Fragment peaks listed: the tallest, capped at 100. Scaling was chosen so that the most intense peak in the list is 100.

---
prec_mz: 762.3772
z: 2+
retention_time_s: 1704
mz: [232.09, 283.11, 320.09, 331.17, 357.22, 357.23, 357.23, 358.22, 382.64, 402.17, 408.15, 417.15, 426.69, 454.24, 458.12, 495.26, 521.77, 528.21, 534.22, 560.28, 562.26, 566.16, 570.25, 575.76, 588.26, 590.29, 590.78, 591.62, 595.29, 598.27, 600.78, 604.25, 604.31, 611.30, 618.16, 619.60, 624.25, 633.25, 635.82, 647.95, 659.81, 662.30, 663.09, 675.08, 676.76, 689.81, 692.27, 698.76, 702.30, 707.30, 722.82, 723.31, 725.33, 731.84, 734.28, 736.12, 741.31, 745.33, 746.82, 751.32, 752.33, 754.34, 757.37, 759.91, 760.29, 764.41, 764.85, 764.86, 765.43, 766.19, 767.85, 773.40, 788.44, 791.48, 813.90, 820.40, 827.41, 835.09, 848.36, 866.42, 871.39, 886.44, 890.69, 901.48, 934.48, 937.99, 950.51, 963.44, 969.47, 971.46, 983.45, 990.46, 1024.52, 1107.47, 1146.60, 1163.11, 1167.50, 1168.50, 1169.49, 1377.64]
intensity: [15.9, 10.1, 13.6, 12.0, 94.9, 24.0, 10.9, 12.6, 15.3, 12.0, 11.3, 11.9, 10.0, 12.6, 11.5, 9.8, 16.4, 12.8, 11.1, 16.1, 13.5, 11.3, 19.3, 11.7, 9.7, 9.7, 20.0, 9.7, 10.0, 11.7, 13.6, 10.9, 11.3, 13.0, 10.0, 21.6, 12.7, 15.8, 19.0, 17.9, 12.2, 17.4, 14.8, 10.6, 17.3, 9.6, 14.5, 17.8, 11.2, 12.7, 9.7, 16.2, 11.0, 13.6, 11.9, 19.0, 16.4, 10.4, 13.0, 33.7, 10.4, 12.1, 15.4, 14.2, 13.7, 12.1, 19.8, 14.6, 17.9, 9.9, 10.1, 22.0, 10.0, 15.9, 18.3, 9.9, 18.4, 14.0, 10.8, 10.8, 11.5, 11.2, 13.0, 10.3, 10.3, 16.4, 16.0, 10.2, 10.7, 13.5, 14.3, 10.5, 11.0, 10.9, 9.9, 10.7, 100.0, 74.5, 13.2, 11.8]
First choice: GTADRSYPGFDPLK
Probability: 0.99
Chemical formula: C68H102N18O22; Calculated monoisotopic mass: 1522.7416 Da; Bond coverage: 7 of 13; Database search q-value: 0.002; Neutral mass: 1522.740 Da; Stretches of unproven order: G1-A3, R5-S6, G9-D11, P12-L13
Interpreted peaks:
  1167.50 b11+
  357.22 y3+
  1168.50 b11+ 13C
  751.32 b7+
  773.40 y7+
  570.25 b6-H2O+
  647.95 y11++
  560.28 a6+
  454.24 y4-H2O+
  734.28 b7-NH3+
  1377.64 b13+
  848.36 b8+
  752.33 b7+ 13C
  588.26 b6+
  590.29 y10++

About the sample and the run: The sample is from Euglena gracilis. Experimental condition: strain: NIES-48; material: cells; treatment: aerobic; medium: nitrogen-free modified Cramer-Myers medium pH 3.5; extract: K-epsilon-GG ubiquitin remnant peptide enrichment; method: timsTOF HT, 60 min gradient, DDA. Proteolytic enzyme: trypsin. Fragment tolerance: 0.5 m/z.